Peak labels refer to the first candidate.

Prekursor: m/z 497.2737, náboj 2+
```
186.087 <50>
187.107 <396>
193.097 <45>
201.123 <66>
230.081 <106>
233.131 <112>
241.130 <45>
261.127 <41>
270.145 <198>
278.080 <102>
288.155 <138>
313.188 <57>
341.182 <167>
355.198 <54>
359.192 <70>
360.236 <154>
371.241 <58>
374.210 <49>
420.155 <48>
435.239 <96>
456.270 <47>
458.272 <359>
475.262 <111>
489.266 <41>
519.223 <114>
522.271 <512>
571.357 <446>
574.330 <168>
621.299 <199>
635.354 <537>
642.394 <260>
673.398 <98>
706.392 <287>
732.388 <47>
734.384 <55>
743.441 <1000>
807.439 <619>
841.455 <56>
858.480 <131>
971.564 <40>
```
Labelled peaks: 187.107: b2 | 201.123: internal VT | 233.131: internal IM[Oxidation]-CO | 261.127: internal IM[Oxidation] | 270.145: b3-H2O | 288.155: b3 | 341.182: b4-H2O | 359.192: b4 | 371.241: y3-CH4SO | 435.239: y3 | 458.272: y4-CH4SO | 522.271: y4 | 571.357: y5-CH4SO | 635.354: y5 | 642.394: y6-CH4SO | 706.392: y6 | 743.441: y7-CH4SO | 807.439: y7
Leading candidate: SVTALSIM[Oxidation]R (secure, 99%)
Modified residues: oxidation on M8 | Explained intensity: 75% | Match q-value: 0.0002 | From protein: Peptide ABC transporter, ATP-binding protein (CT0655, Q8KEN2) | Protein's organism: Chlorobaculum tepidum | Order not fixed by the main ion series: S1-V2, I7-R9

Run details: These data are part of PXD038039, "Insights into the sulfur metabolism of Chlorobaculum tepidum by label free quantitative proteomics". The biological source of the sample is Chlorobaculum tepidum TLS. Experimental condition: material: extracellular sulfur globules; time: 20 hours post incubation. Digest: trypsin. Tandem mass spectra were obtained by HCD.